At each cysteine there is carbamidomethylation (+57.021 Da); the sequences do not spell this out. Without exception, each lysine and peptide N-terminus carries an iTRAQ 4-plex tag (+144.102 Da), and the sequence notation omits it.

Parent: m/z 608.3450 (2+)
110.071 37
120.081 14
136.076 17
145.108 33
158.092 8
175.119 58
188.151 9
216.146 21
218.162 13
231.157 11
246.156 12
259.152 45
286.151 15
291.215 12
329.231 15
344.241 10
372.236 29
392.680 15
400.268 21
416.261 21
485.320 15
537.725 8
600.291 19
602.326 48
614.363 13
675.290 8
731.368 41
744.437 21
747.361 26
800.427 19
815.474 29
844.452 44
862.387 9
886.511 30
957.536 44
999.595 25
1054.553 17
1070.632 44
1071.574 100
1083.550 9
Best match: NLLEGEIQR [0.99]
Modifications: only the fixed ones
Precursor mass error: +1.1 ppm
Backbone bonds with an ion: 6 of 8
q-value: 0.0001
Neutral mass: 1214.675 Da
Residues the ladder does not order: G5-E6, I7-Q8
Fragment annotation:
110.071 37 none
120.081 14 none
136.076 17 none
145.108 33 intact tag
158.092 8 y1-NH3
175.119 58 y1
188.151 9 none
216.146 21 none
218.162 13 none
231.157 11 a1
246.156 12 none
259.152 45 b1
286.151 15 y2-NH3
291.215 12 none
329.231 15 none
344.241 10 a2
372.236 29 b2
392.680 15 none
400.268 21 none
416.261 21 y3
485.320 15 b3
537.725 8 none
600.291 19 none
602.326 48 y5
614.363 13 b4
675.290 8 none
731.368 41 y6
744.437 21 none
747.361 26 none
800.427 19 b6
815.474 29 none
844.452 44 y7
862.387 9 none
886.511 30 none
957.536 44 y8
999.595 25 none
1054.553 17 none
1070.632 44 none
1071.574 100 none
1083.550 9 none

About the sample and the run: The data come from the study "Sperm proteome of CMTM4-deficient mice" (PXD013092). The sample originates from Mus musculus. The sample: material: sperm; itraq mix: Cmtm4 knockout and wild type. Protease: trypsin. Note that the instrument was Q Exactive.